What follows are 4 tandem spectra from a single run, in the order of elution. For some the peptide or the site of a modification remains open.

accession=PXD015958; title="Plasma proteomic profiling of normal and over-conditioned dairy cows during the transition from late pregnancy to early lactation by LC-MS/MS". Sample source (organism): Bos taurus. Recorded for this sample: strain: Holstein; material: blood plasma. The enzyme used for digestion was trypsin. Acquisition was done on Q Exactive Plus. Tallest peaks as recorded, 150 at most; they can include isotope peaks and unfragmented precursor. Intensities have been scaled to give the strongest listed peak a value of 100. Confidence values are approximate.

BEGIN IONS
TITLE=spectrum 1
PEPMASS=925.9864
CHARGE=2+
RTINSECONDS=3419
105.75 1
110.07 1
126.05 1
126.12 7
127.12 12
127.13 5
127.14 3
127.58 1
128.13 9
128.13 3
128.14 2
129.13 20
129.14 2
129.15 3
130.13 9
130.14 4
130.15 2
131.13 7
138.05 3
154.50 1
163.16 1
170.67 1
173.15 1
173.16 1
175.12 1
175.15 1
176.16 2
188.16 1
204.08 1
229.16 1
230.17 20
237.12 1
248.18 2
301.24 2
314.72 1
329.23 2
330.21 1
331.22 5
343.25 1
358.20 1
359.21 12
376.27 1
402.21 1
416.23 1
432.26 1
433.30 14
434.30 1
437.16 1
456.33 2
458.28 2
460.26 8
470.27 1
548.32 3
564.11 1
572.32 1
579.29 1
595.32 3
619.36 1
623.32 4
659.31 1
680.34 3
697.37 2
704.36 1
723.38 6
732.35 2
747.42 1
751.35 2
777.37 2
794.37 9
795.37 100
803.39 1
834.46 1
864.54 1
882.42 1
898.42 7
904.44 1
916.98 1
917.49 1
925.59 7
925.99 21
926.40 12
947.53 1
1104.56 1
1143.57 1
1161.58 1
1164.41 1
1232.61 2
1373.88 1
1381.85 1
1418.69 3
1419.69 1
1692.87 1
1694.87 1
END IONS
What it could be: {"[TMT6plex]-VENC[Carbamidomethyl]ATLSGAAN[Deamidated]GK[TMT6plex]": "almost certain, 99%"}
Residues whose order the peaks leave open: none
Annotation:
ion	m/z
y1+	376.27
y2+	433.30
y3+	548.32
y4+	619.36
y6+	747.42
y7+	834.46
y8+	947.53
b1+	329.23
b2+	458.28
b3+	572.32
b4+	732.35
b5+	803.39
b6+	904.44
b8+	1104.56
b9+	1161.58
b10+	1232.61
b12+	1418.69
b9-H2O+	1143.57
a1+	301.24
a4+	704.36
precursor-H2O++	916.98
precursor++	925.99
reporter ion	126.12
reporter ion	127.12
reporter ion	127.13
reporter ion	127.14
reporter ion	128.13
reporter ion	128.13
reporter ion	128.14
reporter ion	129.13
reporter ion	129.14
reporter ion	129.15
reporter ion	130.13
reporter ion	130.14
reporter ion	130.15
reporter ion	131.13
b12+ isotope	1419.69

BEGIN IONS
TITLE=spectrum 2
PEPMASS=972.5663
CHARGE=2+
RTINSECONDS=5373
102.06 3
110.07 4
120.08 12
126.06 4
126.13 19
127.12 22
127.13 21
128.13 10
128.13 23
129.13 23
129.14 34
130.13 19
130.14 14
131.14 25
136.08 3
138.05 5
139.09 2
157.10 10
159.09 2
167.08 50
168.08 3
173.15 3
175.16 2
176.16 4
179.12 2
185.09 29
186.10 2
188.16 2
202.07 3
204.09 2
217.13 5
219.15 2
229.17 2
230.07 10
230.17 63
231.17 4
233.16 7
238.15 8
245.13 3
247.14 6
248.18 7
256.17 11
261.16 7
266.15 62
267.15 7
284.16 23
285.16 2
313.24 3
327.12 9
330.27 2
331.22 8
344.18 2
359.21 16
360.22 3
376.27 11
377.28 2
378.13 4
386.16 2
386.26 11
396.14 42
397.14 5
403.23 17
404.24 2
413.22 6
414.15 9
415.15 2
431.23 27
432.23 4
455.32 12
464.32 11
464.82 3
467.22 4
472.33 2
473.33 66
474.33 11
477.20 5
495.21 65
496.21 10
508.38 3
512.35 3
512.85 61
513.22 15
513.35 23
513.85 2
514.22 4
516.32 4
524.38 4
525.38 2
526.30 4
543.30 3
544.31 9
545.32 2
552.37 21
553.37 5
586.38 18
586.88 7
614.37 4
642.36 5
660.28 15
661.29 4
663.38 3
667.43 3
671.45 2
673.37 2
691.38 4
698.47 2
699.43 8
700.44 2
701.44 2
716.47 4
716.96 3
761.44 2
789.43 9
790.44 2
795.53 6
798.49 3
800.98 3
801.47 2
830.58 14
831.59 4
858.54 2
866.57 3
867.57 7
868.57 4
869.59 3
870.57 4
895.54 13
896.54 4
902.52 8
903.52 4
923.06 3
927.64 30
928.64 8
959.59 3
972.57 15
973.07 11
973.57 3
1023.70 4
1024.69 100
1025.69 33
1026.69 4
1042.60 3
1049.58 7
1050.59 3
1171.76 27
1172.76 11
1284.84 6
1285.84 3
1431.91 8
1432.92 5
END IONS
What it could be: {"[TMT6plex]-EPSVFIFPPK[Succinyl]PK[TMT6plex]": "less likely, 35%", "none of these": "more likely than not, 65%"}
Annotation:
ion	m/z
y1+	376.27
y2+	473.33
y3+	701.44
y4+	798.49
y5+	895.54
y6+	1042.60
b1+	359.21
b3+	543.30
b4+	642.36
b5+	789.43
b6+	902.52
b7+	1049.58
y2-H2O+	455.32
a1+	331.22
a5+	761.44
immonium E	102.06
immonium F	120.08
tag ion	230.17
reporter ion	126.13
reporter ion	127.12
reporter ion	127.13
reporter ion	128.13
reporter ion	128.13
reporter ion	129.13
reporter ion	129.14
reporter ion	130.13
reporter ion	130.14
reporter ion	131.14
tag ion isotope	231.17
y1+ isotope	377.28
y2+ isotope	474.33
b5+ isotope	790.44
y5+ isotope	896.54
b6+ isotope	903.52
b7+ isotope	1050.59

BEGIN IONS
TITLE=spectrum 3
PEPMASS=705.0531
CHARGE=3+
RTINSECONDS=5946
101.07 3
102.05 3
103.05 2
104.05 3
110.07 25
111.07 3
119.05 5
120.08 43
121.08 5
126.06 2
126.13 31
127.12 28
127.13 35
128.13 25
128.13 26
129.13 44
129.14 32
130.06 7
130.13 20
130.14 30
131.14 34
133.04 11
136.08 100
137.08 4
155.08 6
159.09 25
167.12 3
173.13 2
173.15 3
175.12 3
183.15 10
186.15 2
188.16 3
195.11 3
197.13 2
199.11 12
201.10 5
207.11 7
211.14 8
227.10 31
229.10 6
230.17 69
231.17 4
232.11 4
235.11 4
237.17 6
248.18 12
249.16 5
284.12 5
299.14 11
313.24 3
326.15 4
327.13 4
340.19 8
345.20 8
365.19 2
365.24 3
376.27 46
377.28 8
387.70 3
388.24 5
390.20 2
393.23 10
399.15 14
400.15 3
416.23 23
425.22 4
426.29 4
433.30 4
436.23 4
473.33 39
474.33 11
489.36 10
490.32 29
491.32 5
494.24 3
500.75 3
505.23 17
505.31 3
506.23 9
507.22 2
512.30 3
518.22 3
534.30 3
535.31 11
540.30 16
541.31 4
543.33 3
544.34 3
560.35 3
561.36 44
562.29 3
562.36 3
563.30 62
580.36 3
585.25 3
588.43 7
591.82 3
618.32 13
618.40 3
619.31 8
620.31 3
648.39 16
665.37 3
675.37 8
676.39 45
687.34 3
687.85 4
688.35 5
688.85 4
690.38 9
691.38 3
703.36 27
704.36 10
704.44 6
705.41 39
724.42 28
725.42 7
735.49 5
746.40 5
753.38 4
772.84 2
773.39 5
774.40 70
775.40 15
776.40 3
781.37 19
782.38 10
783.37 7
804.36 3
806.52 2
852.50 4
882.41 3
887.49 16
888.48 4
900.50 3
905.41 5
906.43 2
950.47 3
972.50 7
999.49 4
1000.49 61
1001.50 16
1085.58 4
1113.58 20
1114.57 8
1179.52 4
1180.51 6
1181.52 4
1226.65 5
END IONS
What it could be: {"[TMT6plex]-YFYAPELLYYANK[TMT6plex]": "almost certain, 99%"}
Residues whose order the peaks leave open: P5-E6
Annotation:
ion	m/z
y1+	376.27
y2+	490.32
y3+	561.36
y4+	724.42
y5+	887.49
b1+	393.23
b2+	540.30
b3+	703.36
b4+	774.40
b6+	1000.49
b7+	1113.58
a1+	365.24
a2+	512.30
a3+	675.37
a4+	746.40
a6+	972.50
a7+	1085.58
int. PE-CO	199.11
int. YA-CO	207.11
int. PE	227.10
int. YA	235.11
int. YY-CO	299.14
int. YY	327.13
int. PEL	340.19
immonium E	102.05
immonium F	120.08
immonium Y	136.08
tag ion	230.17
reporter ion	126.13
reporter ion	127.12
reporter ion	127.13
reporter ion	128.13
reporter ion	128.13
reporter ion	129.13
reporter ion	129.14
reporter ion	130.13
reporter ion	130.14
reporter ion	131.14
immonium F isotope	121.08
immonium Y isotope	137.08
tag ion isotope	231.17
y1+ isotope	377.28
y2+ isotope	491.32
b2+ isotope	541.31
y4+ isotope	725.42
b4+ isotope	775.40
b4+ 2nd isotope	776.40
y5+ isotope	888.48
b6+ isotope	1001.50

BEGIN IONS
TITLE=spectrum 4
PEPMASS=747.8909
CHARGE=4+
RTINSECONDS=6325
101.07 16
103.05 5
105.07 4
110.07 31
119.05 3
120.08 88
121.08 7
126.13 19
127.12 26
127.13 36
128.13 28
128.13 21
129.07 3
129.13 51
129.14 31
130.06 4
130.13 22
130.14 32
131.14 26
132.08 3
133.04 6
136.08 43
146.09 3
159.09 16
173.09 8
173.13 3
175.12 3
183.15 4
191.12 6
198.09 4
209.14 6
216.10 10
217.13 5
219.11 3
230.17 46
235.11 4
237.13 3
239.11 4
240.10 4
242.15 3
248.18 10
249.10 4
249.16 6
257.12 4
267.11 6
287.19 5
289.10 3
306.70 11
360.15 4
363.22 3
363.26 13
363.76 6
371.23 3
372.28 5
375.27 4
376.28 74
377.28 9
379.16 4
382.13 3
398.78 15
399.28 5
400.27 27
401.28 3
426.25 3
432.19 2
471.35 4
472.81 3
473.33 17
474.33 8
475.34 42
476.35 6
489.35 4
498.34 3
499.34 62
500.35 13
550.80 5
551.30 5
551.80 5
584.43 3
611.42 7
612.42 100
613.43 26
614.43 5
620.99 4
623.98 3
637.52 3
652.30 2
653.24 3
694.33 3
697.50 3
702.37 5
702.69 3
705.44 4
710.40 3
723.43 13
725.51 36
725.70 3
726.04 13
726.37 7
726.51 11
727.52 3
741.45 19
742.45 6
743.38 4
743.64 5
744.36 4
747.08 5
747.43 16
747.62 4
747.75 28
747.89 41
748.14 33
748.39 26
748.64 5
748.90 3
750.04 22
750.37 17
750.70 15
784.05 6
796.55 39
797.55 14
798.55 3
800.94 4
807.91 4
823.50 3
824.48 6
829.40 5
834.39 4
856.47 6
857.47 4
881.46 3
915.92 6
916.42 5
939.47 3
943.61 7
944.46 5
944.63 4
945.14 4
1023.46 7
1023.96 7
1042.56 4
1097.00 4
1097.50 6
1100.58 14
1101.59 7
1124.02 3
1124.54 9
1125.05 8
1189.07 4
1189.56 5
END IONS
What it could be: unknown